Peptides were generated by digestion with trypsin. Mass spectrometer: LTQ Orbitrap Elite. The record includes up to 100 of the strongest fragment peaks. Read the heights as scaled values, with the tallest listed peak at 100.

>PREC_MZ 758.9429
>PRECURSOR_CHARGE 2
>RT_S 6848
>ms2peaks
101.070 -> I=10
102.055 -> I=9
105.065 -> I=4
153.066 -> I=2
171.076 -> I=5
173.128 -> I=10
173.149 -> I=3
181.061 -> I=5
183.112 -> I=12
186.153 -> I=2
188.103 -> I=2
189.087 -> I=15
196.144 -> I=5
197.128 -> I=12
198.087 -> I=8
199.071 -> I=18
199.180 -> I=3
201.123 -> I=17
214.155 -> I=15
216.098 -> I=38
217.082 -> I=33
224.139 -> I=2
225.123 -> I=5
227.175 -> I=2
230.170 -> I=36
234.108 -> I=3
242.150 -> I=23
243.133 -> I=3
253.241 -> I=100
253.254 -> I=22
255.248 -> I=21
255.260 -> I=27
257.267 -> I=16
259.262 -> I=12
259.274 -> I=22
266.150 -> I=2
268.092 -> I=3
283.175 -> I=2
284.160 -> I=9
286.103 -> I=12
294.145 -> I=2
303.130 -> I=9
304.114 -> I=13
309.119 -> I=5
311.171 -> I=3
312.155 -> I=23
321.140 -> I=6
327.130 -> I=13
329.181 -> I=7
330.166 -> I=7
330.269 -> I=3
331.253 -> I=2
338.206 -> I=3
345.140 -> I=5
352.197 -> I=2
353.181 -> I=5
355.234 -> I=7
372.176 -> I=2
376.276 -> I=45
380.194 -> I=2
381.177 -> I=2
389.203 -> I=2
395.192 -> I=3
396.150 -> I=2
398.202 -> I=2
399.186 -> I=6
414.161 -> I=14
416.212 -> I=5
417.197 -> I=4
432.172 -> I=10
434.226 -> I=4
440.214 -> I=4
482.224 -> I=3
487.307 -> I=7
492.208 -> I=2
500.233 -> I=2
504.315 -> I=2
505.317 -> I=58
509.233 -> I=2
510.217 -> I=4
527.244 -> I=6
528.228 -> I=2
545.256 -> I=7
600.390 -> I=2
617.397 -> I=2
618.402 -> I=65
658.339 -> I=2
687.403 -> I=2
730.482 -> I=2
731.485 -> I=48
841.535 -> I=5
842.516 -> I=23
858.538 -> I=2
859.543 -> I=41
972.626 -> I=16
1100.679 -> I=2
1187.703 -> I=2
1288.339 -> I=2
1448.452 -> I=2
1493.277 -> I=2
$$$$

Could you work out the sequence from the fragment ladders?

The 2+ precursor at m/z 758.9429 corresponds to a neutral mass of 1515.871 Da.

y series read C-terminus first; origin at water plus a proton (19.018):
y1 376.276: +357.258 = K(+229.16)
y2 505.317: +129.041 = E
y3 618.402: +113.085 = L/I
y4 731.485: +113.083 = L/I
y5 859.543: +128.058 = Q
y6 972.626: +113.083 = L/I
y7 1100.679: +128.053 = Q
What remains between the final y ion and the whole peptide (MH+)? 416.20 = an open gap

b ladder (N-terminus first), start = proton (1.007):
b2 201.123: +200.116 = a gap that could be L/I + S, or T + V
b3 330.166: +129.043 = E
b4 417.197: +87.031 = S
b5 545.256: +128.059 = Q
b6 658.339: +113.083 = L/I

That gives [200.116 Da]ESQLQLLEK[TMT6plex]; these steps do not settle the rest. Leu and Ile weigh the same, so both are written L.

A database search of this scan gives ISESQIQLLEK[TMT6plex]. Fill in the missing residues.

200.116: IS, 200.116 by calculation
The whole peptide comes to 1515.871 Da, against 1515.871 measured.

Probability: 99%
What each peak is: 618.402 [y3], 505.317 [y2], 731.485 [y4], 376.276 [y1], 859.543 [y5], 230.170 [cleaved tag], 842.516 [y5-NH3], 312.155 [b3-H2O], 201.123 [b2], 972.626 [y6], 304.114 [int SES], 327.130 [int ESQ-H2O], 183.112 [b2-H2O], 286.103 [int SES-H2O], 432.172 [int SESQ], 101.070 [imm(Q)], 173.128 [a2], 102.055 [imm(E)], 487.307 [y2-H2O], 545.256 [b5], 330.166 [b3], 329.181 [int SQI], 355.234 [int IQL], 399.186 [b4-H2O], 527.244 [b5-H2O], 345.140 [int ESQ], 841.535 [y5-H2O], 417.197 [b4], 311.171 [int SQI-H2O], 658.339 [b6], 528.228 [b5-NH3], 600.390 [y3-H2O], 1100.679 [y7], 389.203 [a4]